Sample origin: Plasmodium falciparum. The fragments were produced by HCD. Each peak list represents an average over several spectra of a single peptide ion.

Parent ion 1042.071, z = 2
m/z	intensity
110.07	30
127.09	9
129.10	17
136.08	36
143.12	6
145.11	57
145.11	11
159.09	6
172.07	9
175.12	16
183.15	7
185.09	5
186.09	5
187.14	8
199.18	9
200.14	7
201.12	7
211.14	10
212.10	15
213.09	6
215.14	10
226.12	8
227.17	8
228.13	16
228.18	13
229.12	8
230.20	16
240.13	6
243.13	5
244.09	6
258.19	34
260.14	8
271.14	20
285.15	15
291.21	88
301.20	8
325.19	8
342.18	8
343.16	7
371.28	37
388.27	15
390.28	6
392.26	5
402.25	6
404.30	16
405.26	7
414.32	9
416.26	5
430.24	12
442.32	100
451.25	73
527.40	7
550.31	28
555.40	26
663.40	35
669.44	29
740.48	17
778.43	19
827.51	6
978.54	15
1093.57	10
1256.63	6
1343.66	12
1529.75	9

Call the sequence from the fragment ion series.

Precursor m/z = 1042.071, charge = 2+, neutral mass = 2082.127 Da.

y ions, from the C-terminus, starting at water plus a proton (19.018):
y1 291.21: +272.19 = K(+144.10)
y? 451.25: +160.04 = a gap that could be C + G
y? 550.31: +99.06 = V
y? 663.40: +113.09 = L/I
y? 778.43: +115.03 = D
y? 978.54: +200.11 = a gap that could be L/I + S, or T + V
y? 1093.57: +115.03 = D
y? 1256.63: +163.06 = Y
y? 1343.66: +87.03 = S
Gap from the last y ion to MH+: 739.47 = a stretch of undetermined residues

b-ion ladder, read starting at the N-terminus, from a single proton (1.007):
b1 258.19: +257.18 = L/I with the terminal +144.10
b2 371.28: +113.09 = L/I
b3 442.32: +71.04 = A
b4 555.40: +113.08 = L/I
b5 669.44: +114.04 = N
b6 740.48: +71.04 = A
b7 827.51: +87.03 = S

Together the steps give [+144.1021]-LLALNASYD[200.11]DLV[160.04]K[+144.1021], with each open stretch written as its mass. Any L could be I.

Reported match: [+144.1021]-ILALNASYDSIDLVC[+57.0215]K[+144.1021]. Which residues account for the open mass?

SI weighs 200.116, for the gap of 200.11.
C[+57.0215] weighs 160.031, for the gap of 160.04.
The whole peptide comes to 2082.127 Da, against 2082.127 measured.

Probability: 0.99
Fragment matches: 136.08 (imm(Y)) | 145.11 (whole tag) | 186.09 (internal NA) | 200.14 (internal LN-CO) | 201.12 (internal SI) | 228.13 (internal LN) | 229.12 (internal ID) | 230.20 (a1) | 258.19 (b1) | 291.21 (y1) | 371.28 (b2) | 414.32 (a3) | 442.32 (b3) | 451.25 (y2) | 527.40 (a4) | 550.31 (y3) | 555.40 (b4) | 663.40 (y4) | 669.44 (b5) | 740.48 (b6) | 778.43 (y5) | 827.51 (b7) | 978.54 (y7) | 1093.57 (y8) | 1256.63 (y9) | 1343.66 (y10)